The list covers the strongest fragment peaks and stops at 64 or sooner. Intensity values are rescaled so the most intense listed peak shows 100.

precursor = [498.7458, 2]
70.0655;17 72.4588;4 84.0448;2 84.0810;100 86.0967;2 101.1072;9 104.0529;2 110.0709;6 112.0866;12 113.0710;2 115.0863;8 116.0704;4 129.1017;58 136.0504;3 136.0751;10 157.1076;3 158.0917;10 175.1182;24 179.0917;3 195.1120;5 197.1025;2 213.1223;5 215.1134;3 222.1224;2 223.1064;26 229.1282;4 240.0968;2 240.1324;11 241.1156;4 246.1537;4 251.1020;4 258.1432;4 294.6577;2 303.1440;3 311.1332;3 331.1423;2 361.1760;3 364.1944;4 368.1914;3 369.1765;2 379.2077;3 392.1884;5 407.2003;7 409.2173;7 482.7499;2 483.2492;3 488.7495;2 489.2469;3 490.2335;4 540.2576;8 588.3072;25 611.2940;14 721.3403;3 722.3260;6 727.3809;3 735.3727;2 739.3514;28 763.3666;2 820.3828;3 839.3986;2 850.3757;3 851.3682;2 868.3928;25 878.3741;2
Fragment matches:
- imm. E-H2O, 84.0448
- imm. K-NH3, 84.0810
- a1, 101.1072
- imm. M, 104.0529
- imm. R-NH3, 112.0866
- imm. Y, 136.0751
- y1-H2O, 157.1076
- y1-NH3, 158.0917
- y1, 175.1182
- y2-NH3, 229.1282
- b2-H2O, 240.1324
- b2-NH3, 241.1156
- y2, 246.1537
- b2, 258.1432
- QAM internal, 331.1423
- b3-H2O, 368.1914
- b3-NH3, 369.1765
- y3-NH3, 392.1884
- y3, 409.2173
- prec-NH3²⁺, 490.2335
- y4, 540.2576
- y5, 611.2940
- y6-NH3, 722.3260
- y6, 739.3514
- y7-H2O, 850.3757
- y7-NH3, 851.3682
- y7, 868.3928
First choice: KEQAMYAR (confidence 99%)
Modifications: none
Formula: C42H69N13O13S
Calculated mass: 995.4859 Da
Bonds covered: 7 of 7
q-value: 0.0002
Protein: Penicillin-binding protein activator LpoB (NITMOv2_3177, A0A0K2GF46)
Residues whose order the peaks leave open: none

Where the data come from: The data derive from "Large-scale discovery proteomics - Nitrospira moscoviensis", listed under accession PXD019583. The sample is from Nitrospira moscoviensis. Recorded for this sample: run type: fraction series; strain: M-1; genome: NZ_CP011801.1; material: cells; medium: NOB mineral salts medium with nitrite; setting: membrane bioreactor, steady state; extract: soluble protein fraction, high pH reversed-phase fractionated; fraction: high pH fraction 2. enzyme=trypsin. Instrument for these spectra: Q Exactive.